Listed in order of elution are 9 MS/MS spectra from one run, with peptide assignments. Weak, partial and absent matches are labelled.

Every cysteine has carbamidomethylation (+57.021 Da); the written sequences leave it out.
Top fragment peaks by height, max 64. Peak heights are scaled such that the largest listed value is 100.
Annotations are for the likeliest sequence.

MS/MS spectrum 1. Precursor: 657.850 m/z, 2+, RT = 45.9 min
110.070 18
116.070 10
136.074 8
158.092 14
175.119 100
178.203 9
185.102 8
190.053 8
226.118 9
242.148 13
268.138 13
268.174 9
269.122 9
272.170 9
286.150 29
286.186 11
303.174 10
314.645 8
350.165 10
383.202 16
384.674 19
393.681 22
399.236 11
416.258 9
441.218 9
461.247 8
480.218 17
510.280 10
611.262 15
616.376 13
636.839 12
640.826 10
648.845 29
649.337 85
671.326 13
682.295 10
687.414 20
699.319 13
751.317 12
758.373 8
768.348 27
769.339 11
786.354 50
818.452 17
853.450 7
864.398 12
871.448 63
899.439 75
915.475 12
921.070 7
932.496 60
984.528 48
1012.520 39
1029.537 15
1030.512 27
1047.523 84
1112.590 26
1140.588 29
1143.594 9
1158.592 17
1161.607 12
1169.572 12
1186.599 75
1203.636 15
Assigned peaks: 175.119 [y1] | 649.337 [precursor-NH3++] | 1047.523 [y9] | 899.439 [b8] | 871.448 [a8] | 932.496 [y8] | 786.354 [b7] | 984.528 [a9] | 1012.520 [b9] | 286.150 [y2-NH3] | 1140.588 [b10] | 648.845 [precursor-H2O++] | 768.348 [b7-H2O] | 1112.590 [a10] | 393.681 [b7++] | 687.414 [y6] | 384.674 [b7-H2O++] | 818.452 [y7] | 480.218 [b4-NH3] | 383.202 [b3] | 611.262 [b5-NH3] | 158.092 [y1-NH3] | 699.319 [b6] | 616.376 [y5] | 242.148 [internal-IQ] | 671.326 [a6] | 915.475 [y8-NH3] | 399.236 [y3-NH3] | 682.295 [b6-NH3] | 303.174 [y2] | 350.165 [b6++] | 416.258 [y3] | 268.174 [b2] | 441.218 [b8-H2O++] | 314.645 [b5++]
Putative peptide: PR[Methyl]DNMASLIQR [fairly high]
Modified residues: methylation on R2 | Calculated monoisotopic mass: 1313.6874 Da | Backbone bonds with an ion: 9 of 10

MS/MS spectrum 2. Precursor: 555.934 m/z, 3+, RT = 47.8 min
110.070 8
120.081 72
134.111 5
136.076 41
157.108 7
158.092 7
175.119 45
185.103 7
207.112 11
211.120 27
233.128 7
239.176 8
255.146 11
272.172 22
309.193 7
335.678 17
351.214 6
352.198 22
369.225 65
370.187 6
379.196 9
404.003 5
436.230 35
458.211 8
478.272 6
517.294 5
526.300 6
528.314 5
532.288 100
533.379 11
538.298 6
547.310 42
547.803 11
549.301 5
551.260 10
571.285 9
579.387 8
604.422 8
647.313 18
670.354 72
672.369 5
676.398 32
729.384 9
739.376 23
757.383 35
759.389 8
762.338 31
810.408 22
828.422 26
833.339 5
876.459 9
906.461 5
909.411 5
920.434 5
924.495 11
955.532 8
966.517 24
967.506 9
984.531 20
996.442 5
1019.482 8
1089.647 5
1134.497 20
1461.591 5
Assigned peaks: 532.288 [y4] | 670.354 [b6] | 120.081 [b2-NH3++] | 369.225 [y3] | 175.119 [y1] | 136.076 [imm. Y] | 757.383 [b7] | 762.338 [y6] | 739.376 [b7-H2O] | 352.198 [y3-NH3] | 272.172 [y2] | 1134.497 [b10] | 647.313 [y5] | 335.678 [b6++] | 255.146 [y2-NH3] | 729.384 [a7] | 379.196 [b7++] | 1019.482 [b9] | 158.092 [y1-NH3] | 157.108 [y1-H2O] | 351.214 [y3-H2O] | 370.187 [b7-H2O++] | 538.298 [b5-NH3] | 909.411 [y7] | 996.442 [y8]
Putative peptide: AR[Dimethyl]PTTDSFDDYPPR [low]

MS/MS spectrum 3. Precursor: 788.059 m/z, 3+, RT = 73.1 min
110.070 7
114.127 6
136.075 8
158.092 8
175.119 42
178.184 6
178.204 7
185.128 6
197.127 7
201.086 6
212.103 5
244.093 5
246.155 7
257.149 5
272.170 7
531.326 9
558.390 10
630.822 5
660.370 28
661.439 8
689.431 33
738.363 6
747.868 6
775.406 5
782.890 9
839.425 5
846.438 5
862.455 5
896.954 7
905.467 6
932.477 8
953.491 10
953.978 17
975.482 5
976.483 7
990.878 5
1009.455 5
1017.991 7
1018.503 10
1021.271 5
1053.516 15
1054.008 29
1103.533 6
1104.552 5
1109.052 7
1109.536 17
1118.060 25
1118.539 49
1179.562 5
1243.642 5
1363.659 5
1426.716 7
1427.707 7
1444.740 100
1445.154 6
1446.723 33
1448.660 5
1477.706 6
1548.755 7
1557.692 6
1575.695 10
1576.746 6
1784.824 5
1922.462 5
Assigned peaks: 175.119 [y1] | 660.370 [y6] | 1053.516 [y19++] | 953.491 [y17++] | 782.890 [y14++] | 531.326 [y5] | 158.092 [y1-NH3] | 136.075 [imm. Y] | 246.155 [y2] | 1017.991 [y18++] | 1103.533 [b10] | 738.363 [y13-H2O++] | 839.425 [y15++] | 257.149 [b2] | 846.438 [y8] | 975.482 [y9] | 775.406 [y7]
Putative peptide: LE[Methyl]AENNLAAYRQEADEATLAR [fairly high]
Modified residues: methylation on E2 | Calculated monoisotopic mass: 2361.1561 Da | Backbone bonds with an ion: 13 of 20

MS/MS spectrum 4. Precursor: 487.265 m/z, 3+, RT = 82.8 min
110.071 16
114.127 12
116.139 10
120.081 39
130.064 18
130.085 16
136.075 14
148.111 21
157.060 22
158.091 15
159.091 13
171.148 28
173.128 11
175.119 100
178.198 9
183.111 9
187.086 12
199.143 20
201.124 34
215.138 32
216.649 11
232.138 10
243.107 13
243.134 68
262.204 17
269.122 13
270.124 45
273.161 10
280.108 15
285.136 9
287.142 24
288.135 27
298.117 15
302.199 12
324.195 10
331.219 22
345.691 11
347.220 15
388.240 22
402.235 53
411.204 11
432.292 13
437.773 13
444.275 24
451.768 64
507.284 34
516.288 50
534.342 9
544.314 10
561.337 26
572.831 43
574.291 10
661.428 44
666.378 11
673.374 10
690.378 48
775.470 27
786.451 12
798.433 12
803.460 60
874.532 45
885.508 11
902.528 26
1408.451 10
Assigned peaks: 175.119 [y1] | 243.134 [internal-LE] | 451.768 [y7++] | 803.460 [y6] | 402.235 [y6++] | 516.288 [y8++] | 690.378 [y5] | 572.831 [y9++] | 507.284 [y8-H2O++] | 215.138 [internal-LE-CO] | 288.135 [a2] | 561.337 [y4] | 902.528 [y7] | 158.091 [y1-NH3] | 298.117 [b2-H2O] | 159.091 [imm. W] | 432.292 [y3] | 216.649 [y3++] | 411.204 [b3-H2O] | 885.508 [y7-NH3] | 345.691 [y5++] | 544.314 [y4-NH3]
Putative peptide: EWLEVLEETK[Dimethyl]R [fairly high]
Modified residues: dimethylation on K10 | Calculated monoisotopic mass: 1458.7718 Da | Backbone bonds with an ion: 8 of 10

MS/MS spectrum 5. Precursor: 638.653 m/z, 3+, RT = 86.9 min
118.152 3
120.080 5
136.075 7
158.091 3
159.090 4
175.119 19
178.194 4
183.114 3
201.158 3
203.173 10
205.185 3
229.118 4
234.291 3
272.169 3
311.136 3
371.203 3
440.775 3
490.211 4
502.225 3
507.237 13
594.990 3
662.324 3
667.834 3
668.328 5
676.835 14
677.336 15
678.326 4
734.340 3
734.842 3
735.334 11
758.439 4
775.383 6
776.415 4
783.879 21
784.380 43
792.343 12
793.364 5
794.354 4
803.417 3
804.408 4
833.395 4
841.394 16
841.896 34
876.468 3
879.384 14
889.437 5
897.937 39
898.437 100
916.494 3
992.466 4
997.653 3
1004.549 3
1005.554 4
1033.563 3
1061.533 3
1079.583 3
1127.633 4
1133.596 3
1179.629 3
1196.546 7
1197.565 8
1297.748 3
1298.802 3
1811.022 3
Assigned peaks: 897.937 [y17++] | 783.879 [y15++] | 175.119 [y1] | 841.394 [y16++] | 677.336 [y13++ 13C] | 879.384 [y9] | 676.835 [y13++] | 507.237 [y5] | 792.343 [y8] | 735.334 [y7] | 1196.546 [y12] | 889.437 [y17-NH3++] | 668.328 [y13-NH3++] | 120.080 [imm. F] | 992.466 [y10] | 490.211 [y5-NH3] | 1179.629 [b11] | 734.842 [y14++ 13C] | 158.091 [y1-NH3] | 371.203 [internal-VDR] | 667.834 [y13-H2O++] | 734.340 [y14++] | 205.185 [a2]
Putative peptide: [Dimethyl:2H(4)]-SIDVDRGFLSGPMGSGMR [fairly high]
Modified residues: a deuterated dimethyl label on the N-terminus | Calculated monoisotopic mass: 1912.9437 Da | Backbone bonds with an ion: 12 of 17

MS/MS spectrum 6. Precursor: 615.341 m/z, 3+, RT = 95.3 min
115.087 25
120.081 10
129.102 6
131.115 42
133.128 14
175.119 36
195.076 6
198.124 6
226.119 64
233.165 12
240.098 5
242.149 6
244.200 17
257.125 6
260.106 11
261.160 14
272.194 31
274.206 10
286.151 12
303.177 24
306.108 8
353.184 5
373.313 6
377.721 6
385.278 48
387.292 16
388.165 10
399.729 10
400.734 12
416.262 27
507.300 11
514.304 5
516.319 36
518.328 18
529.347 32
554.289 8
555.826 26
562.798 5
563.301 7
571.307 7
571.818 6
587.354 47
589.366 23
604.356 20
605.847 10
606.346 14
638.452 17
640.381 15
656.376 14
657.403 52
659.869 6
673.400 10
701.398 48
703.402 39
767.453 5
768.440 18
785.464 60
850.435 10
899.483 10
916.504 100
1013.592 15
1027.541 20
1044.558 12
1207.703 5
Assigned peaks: 916.504 [y7] | 226.119 [internal-PQ] | 785.464 [y6] | 657.403 [y5] | 703.402 [b6] | 175.119 [y1] | 529.347 [y4] | 416.262 [y3] | 303.177 [y2] | 589.366 [b5] | 1027.541 [y8-NH3] | 518.328 [b4] | 768.440 [y6-NH3] | 387.292 [b3] | 640.381 [y5-NH3] | 133.128 [a1] | 1044.558 [y8] | 286.151 [y2-NH3] | 260.106 [internal-QM] | 274.206 [b2] | 899.483 [y7-NH3] | 388.165 [internal-QMQ] | 563.301 [y9-NH3++ 13C] | 571.307 [y9++] | 257.125 [internal-QQ] | 198.124 [internal-PQ-CO] | 242.149 [internal-QL] | 562.798 [y9-NH3++]
Putative peptide: [Dimethyl:2H(4)]-QLIMANPQMQQLIQR [fairly high]
Modified residues: a deuterated dimethyl label on the N-terminus | Calculated monoisotopic mass: 1843.0110 Da | Backbone bonds with an ion: 13 of 14

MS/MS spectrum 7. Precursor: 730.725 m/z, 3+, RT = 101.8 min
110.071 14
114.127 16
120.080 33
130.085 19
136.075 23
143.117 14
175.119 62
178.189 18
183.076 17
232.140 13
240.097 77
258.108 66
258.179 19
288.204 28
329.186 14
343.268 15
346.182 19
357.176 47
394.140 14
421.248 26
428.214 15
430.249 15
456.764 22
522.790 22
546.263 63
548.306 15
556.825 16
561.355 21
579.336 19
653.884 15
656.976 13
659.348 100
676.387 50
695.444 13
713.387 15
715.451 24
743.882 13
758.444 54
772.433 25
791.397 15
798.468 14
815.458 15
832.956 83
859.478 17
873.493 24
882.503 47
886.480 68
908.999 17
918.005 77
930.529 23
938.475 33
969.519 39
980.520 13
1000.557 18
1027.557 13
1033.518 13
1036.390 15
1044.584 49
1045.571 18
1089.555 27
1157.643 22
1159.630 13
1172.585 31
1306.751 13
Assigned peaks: 659.348 [y6] | 886.480 [y8] | 546.263 [y5] | 175.119 [y1] | 758.444 [b6] | 1044.584 [b9] | 120.080 [imm. F] | 421.248 [b7-H2O++] | 772.433 [y7] | 930.529 [b8] | 456.764 [b8-H2O++] | 1157.643 [b10] | 522.790 [b9++] | 579.336 [b10++] | 130.085 [a1] | 346.182 [y3] | 859.478 [b7] | 548.306 [b4] | 430.249 [b7++] | 428.214 [internal-LAEN] | 1027.557 [b9-NH3] | 232.140 [y2] | 1033.518 [y9]
Putative peptide: [Dimethyl]-EK[Dimethyl]FSPLTANLM[Oxidation]NLLAENGR [fairly high]
Modified residues: dimethylation on the N-terminus, dimethylation on K2 and oxidation on M11 | Calculated monoisotopic mass: 2189.1514 Da | Backbone bonds with an ion: 13 of 18

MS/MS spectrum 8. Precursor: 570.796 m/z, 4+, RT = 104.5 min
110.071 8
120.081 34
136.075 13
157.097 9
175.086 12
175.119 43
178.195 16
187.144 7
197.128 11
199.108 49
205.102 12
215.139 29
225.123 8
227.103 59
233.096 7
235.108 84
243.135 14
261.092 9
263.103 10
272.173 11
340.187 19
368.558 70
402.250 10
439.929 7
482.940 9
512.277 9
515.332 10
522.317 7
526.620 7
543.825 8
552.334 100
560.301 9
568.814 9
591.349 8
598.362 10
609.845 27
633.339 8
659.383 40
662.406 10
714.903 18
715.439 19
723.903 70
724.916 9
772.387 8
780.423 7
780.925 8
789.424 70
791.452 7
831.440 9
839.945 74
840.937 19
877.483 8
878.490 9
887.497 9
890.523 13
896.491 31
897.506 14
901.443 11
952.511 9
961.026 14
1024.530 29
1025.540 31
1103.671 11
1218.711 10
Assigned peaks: 552.334 [y9++] | 235.108 [a2] | 839.945 [y14++] | 723.903 [y12++] | 368.558 [y9+++] | 789.424 [y13++] | 227.103 [internal-PE] | 199.108 [internal-PE-CO] | 175.119 [y1] | 659.383 [y11++] | 120.081 [imm. F] | 896.491 [y15++] | 215.139 [internal-LT] | 609.845 [y10++] | 340.187 [internal-PEL] | 714.903 [y12-H2O++] | 961.026 [y16++] | 243.135 [internal-EL] | 890.523 [y7] | 205.102 [internal-TM-CO] | 197.128 [internal-LT-H2O] | 901.443 [b16-NH3++] | 1103.671 [y9] | 1218.711 [y10] | 263.103 [b2] | 662.406 [y5] | 261.092 [internal-ME] | 560.301 [y14+++] | 887.497 [y15-H2O++] | 952.511 [y16-NH3++] | 482.940 [y12+++] | 831.440 [y14-NH3++] | 225.123 [internal-EL-H2O] | 543.825 [y9-NH3++] | 780.925 [y13-NH3++] | 526.620 [y13+++] | 233.096 [internal-TM] | 791.452 [y6] | 780.423 [y13-H2O++] | 439.929 [y11+++] | 187.144 [internal-LT-CO]
Putative peptide: DFPELTMEVDGK[Dimethyl]VESIMK[Dimethyl]R [fairly high]
Modified residues: dimethylation on K12 and dimethylation on K18 | Calculated monoisotopic mass: 2279.1541 Da | Backbone bonds with an ion: 13 of 18

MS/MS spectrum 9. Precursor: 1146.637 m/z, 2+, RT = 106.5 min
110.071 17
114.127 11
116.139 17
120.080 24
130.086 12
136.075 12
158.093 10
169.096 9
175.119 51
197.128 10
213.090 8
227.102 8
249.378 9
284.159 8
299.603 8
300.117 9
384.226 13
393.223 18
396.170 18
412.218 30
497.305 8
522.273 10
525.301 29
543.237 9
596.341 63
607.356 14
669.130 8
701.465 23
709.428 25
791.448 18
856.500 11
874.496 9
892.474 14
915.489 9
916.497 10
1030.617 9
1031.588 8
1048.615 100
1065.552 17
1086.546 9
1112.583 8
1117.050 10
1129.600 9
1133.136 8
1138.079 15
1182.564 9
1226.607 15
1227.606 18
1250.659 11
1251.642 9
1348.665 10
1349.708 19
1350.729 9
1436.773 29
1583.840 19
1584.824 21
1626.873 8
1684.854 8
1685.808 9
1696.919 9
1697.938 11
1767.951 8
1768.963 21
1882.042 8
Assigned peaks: 1048.615 [y9] | 596.341 [b6] | 175.119 [y1] | 412.218 [b4] | 1436.773 [y13] | 525.301 [b5] | 709.428 [b7] | 120.080 [imm. F] | 1583.840 [y14] | 393.223 [y3] | 791.448 [y7] | 1227.606 [b12-NH3] | 892.474 [y8] | 384.226 [a4] | 1250.659 [y11] | 856.500 [b8] | 197.128 [b2] | 522.273 [y4] | 158.093 [y1-NH3] | 1030.617 [y9-H2O] | 1696.919 [y15] | 1767.951 [y16] | 1031.588 [y9-NH3] | 1882.042 [b18-H2O] | 497.305 [a5] | 284.159 [b3] | 1112.583 [b11-NH3]
Putative peptide: [Dimethyl]-APSQLALFSVSDK[Dimethyl]TGLVEFAR [fairly high]
Modified residues: dimethylation on the N-terminus and dimethylation on K13 | Calculated monoisotopic mass: 2291.2525 Da | Backbone bonds with an ion: 14 of 20

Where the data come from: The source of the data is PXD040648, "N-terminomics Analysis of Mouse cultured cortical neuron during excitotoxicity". Taxon: Mus musculus. Proteolysis: trypsin. The instrument was LTQ Orbitrap, and the fragmentation method was HCD.